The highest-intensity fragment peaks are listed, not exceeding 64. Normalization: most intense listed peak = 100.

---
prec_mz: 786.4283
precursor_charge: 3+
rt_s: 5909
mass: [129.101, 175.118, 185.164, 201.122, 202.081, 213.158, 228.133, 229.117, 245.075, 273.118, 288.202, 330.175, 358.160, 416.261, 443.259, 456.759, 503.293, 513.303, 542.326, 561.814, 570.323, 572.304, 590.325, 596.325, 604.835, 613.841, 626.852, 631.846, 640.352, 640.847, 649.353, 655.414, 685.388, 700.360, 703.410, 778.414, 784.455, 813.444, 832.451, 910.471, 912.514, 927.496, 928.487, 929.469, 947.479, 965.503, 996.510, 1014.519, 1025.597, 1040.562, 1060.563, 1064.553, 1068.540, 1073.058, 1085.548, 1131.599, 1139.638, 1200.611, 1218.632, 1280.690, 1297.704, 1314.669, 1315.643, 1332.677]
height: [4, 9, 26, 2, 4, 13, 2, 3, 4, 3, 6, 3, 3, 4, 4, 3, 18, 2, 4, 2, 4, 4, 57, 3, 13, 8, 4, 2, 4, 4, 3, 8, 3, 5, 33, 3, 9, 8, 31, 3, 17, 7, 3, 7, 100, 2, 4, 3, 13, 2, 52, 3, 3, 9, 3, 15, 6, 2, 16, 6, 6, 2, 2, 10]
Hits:
1. VLSNKIEQLNSAIDEISSQLR, near certain
Molecular formula: C100H173N29O36 | Precursor error: +1.4 ppm | Matched intensity: 89% | Backbone bonds with an ion: 17 of 20 | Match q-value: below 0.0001
Ions assigned: 175.118 y1, 185.164 a2, 201.122 int(LS), 202.081 int(SN), 213.158 b2, 228.133 int(LN), 229.117 int(ID), 245.075 int(DE), 273.118 int(NSA), 288.202 y2, 330.175 int(SNK), 358.160 int(IDE), 416.261 y3, 443.259 int(LSNK), 456.759 b8++, 503.293 y4, 513.303 b9++, 542.326 b5, 561.814 b10-NH3++, 570.323 b10++, 590.325 y5, 604.835 b11-H2O++, 613.841 b11++, 640.352 b12-H2O++, 640.847 b12-NH3++, 649.353 b12++, 655.414 b6, 703.410 y6, 784.455 b7, 832.451 y7, 912.514 b8, 929.469 y8-H2O, 947.479 y8, 1025.597 b9, 1060.563 y9, 1064.553 y19-NH3++, 1073.058 y19++, 1131.599 y10, 1139.638 b10, 1200.611 y11-H2O, 1218.632 y11, 1280.690 b12-NH3, 1297.704 b12, 1314.669 y12-H2O, 1315.643 y12-NH3, 1332.677 y12

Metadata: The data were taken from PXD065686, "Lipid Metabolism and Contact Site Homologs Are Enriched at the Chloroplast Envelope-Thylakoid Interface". Source species: Lathyrus oleraceus. enzyme=trypsin. The instrument in this experiment was Orbitrap Eclipse.